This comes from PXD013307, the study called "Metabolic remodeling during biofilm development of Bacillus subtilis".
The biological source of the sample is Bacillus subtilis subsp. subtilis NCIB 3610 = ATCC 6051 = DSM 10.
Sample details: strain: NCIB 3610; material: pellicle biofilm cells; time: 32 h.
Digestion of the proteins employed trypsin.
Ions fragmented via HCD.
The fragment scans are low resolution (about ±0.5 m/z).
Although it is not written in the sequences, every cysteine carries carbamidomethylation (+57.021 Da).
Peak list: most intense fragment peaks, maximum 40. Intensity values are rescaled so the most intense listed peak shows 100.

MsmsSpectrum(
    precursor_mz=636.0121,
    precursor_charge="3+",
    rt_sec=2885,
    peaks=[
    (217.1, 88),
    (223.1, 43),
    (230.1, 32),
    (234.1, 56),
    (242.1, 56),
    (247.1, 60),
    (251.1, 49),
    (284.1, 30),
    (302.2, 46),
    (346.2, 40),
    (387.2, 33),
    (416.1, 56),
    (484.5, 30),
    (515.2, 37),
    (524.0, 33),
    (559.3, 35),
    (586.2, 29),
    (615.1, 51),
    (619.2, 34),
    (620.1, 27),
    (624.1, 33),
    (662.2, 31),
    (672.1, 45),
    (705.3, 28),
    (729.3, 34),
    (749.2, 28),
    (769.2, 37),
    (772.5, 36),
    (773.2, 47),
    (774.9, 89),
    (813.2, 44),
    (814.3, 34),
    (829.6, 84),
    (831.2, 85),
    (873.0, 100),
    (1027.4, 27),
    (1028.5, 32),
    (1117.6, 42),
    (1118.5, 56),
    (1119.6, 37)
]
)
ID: VM[+15.9949]LGMLKPWEGTVTISK (85%); alternatively anything else (15%)
Modified residues: oxidation on M2 | Formula: C86H144N20O24S2 | Mass error: +2.1 ppm | Bond coverage: 5 of 16 | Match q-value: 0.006 | Protein: High-affinity zinc uptake system ATP-binding protein ZnuC (znuC, O34946) | Protein's organism: Bacillus subtilis | Measured neutral mass: 1905.014 Da | Order taken from the database: V1-M2, L3-L6, P8-E10, G11-I15, S16-K17
Peaks accounted for:
ion	m/z
y2	234.1
b2	247.1
y11^3	416.1
y10^2	559.3
y7	705.3
y10	1117.6